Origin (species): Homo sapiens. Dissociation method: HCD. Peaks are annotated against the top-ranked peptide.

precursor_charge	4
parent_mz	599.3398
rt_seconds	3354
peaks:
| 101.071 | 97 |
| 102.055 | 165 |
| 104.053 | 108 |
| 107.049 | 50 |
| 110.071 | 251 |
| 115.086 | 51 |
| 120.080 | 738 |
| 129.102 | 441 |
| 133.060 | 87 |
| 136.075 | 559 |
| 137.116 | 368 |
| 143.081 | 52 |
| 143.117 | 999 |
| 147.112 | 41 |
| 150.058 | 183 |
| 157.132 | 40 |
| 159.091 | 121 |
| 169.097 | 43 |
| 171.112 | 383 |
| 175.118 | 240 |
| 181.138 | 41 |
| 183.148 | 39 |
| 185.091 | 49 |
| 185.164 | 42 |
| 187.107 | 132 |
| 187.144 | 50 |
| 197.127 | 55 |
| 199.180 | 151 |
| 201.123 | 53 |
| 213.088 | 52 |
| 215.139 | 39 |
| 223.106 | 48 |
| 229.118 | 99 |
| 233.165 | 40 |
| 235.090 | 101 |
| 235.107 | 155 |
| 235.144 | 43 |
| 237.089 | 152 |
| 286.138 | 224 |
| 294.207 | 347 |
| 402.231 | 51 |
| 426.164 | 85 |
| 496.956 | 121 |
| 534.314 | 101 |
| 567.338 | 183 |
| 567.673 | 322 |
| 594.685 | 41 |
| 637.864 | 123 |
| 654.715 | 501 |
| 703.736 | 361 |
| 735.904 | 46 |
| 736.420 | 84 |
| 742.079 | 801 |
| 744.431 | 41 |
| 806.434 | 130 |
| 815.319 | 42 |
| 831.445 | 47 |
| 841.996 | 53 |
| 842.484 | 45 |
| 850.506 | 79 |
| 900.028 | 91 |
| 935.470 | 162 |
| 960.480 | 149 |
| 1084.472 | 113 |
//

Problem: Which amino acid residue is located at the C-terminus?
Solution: R (arginine).

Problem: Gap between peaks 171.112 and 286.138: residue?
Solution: The difference is 115.026, which corresponds to aspartate (D), residue mass 115.027.

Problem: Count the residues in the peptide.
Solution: Residues: 21.

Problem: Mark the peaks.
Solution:
* 120.08 = immonium F
* 136.08 = immonium Y
* 143.12 = a2
* 171.11 = b2
* 175.12 = y1
* 201.12 = int(SI)
* 229.12 = int(LD)
* 235.11 = int(FS)
* 286.14 = b3
* 294.21 = y4(2+)
* 426.16 = int(DFY)
* 534.31 = y14(3+)
* 567.34 = y15(3+)
* 567.67 = y15(3+) M+1
* 637.86 = y11(2+)
* 654.72 = y17(3+)
* 703.74 = y18(3+)
* 742.08 = y19(3+)
* 744.43 = y13(2+)
* 842.00 = y15-NH3(2+)
* 850.51 = y15(2+)

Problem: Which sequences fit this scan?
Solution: GLDFYVVLGRPGFSIADKKRR
How sure: 99%
Lower-ranked matches: n/a

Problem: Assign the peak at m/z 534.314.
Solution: m/z 534.314, ion y14(3+), the last 14 residues (LGRPGFSIADKKRR), charge 3+.

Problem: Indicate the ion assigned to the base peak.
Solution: Peak at m/z 143.117, assigned a2: the first 2 residues (GL), charge 1+, minus CO.